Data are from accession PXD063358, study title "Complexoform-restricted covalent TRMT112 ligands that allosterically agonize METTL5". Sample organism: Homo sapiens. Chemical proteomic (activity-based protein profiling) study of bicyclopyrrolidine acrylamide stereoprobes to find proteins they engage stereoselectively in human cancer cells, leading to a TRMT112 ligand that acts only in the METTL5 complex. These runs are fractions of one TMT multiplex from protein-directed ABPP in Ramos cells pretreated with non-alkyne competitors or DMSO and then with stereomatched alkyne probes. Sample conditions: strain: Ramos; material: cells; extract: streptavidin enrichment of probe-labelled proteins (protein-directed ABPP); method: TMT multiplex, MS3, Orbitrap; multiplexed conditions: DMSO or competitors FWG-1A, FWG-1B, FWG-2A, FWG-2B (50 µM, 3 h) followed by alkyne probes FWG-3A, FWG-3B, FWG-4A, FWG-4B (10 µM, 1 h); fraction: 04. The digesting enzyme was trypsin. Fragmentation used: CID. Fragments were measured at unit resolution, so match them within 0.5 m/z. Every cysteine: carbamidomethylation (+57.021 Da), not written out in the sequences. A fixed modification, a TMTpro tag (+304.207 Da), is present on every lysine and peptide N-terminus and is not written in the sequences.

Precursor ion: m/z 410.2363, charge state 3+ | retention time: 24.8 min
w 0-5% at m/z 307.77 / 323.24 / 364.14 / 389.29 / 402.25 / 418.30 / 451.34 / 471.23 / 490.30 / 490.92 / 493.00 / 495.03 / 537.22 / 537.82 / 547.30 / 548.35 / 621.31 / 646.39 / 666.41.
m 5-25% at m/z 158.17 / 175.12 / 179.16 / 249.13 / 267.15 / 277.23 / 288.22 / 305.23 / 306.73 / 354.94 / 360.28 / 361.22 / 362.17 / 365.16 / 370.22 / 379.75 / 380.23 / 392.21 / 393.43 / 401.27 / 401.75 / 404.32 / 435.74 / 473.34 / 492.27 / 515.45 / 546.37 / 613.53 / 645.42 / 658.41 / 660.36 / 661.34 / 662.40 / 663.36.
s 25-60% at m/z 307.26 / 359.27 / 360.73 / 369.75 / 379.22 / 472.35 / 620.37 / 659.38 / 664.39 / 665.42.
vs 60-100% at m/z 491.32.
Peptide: ADEHIALR
Est. probability: 99%
Alternative assignments: none in contention
Theoretical neutral mass: 1227.6896 Da
Mass error: -2.1 ppm
Cleavages seen: 6 of 7
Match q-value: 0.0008
From protein: TIR domain-containing adapter molecule 1 (TICAM1, Q8IUC6)
Residues: 404-411
Stretches of unproven order: A1-D2
Interpreted peaks:
* 175.12 = y1
* 288.22 = y2
* 305.23 = y5++
* 359.27 = y3
* 360.28 = y3 iso1
* 369.75 = y6++
* 379.22 = b4++
* 404.32 = precursor-H2O+++
* 435.74 = b5++
* 472.35 = y4
* 491.32 = b2
* 492.27 = b2 iso1
* 620.37 = b3
* 621.31 = b3 iso1